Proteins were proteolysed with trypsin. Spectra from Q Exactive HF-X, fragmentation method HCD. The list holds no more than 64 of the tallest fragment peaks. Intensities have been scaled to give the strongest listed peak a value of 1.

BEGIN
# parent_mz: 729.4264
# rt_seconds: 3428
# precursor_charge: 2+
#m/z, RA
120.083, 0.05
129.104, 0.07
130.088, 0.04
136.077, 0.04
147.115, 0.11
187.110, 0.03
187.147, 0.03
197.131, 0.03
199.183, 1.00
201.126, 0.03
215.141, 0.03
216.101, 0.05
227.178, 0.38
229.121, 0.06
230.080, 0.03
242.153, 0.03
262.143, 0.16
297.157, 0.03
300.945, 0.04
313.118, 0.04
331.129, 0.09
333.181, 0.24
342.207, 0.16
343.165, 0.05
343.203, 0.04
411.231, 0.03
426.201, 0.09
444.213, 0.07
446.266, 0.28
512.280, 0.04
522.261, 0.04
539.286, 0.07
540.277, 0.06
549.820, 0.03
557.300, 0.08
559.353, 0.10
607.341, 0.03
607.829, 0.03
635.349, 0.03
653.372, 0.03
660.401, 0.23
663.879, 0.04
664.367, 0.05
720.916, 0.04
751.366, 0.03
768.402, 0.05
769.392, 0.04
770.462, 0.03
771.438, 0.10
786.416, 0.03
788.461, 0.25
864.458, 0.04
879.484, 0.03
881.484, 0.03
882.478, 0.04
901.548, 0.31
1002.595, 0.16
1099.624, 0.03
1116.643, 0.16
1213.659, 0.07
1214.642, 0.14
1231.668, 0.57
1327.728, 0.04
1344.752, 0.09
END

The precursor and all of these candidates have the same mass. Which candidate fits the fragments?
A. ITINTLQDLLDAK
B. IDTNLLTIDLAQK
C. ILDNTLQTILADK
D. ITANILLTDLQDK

C, sequence ILDNTLQTILADK. Matched b and y ion counts: 6 for A, 8 for B, 15 for C and 4 for D.

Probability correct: 0.99
Fragment annotation:
m/z 147.115: y1 +K
m/z 262.143: y2 +D
m/z 333.181: y3 +A
m/z 446.266: y4 +L
m/z 559.353: y5 +I
m/z 660.401: y6 +T
m/z 788.461: y7 +Q
m/z 901.548: y8 +L
m/z 1002.595: y9 +T
m/z 1116.643: y10 +N
m/z 1231.668: y11 +D
m/z 1344.752: y12 +L
m/z 227.178: b2 +IL
m/z 342.207: b3 +D
m/z 557.300: b5 +NT
m/z 129.104: y1-H2O
m/z 130.088: y1-NH3
m/z 771.438: y7-NH3
m/z 549.820: y10-H2O^2
m/z 1213.659: y11-H2O
m/z 1214.642: y11-NH3
m/z 607.829: y11-NH3^2
m/z 1327.728: y12-NH3
m/z 663.879: y12-H2O^2
m/z 664.367: y12-NH3^2
m/z 539.286: b5-H2O
m/z 540.277: b5-NH3
m/z 881.484: b8-H2O
m/z 199.183: a2
m/z 720.916: prec-NH3^2
m/z 187.147: TL-CO internal
m/z 197.131: TL-H2O internal
m/z 201.126: LD-CO internal
m/z 215.141: TL internal
m/z 216.101: NT internal
m/z 229.121: LD internal
m/z 230.080: DN internal
m/z 242.153: LQ internal
m/z 313.118: DNT-H2O internal
m/z 331.129: DNT internal
m/z 343.165: LDN internal
m/z 343.203: TLQ internal
m/z 444.213: LDNT internal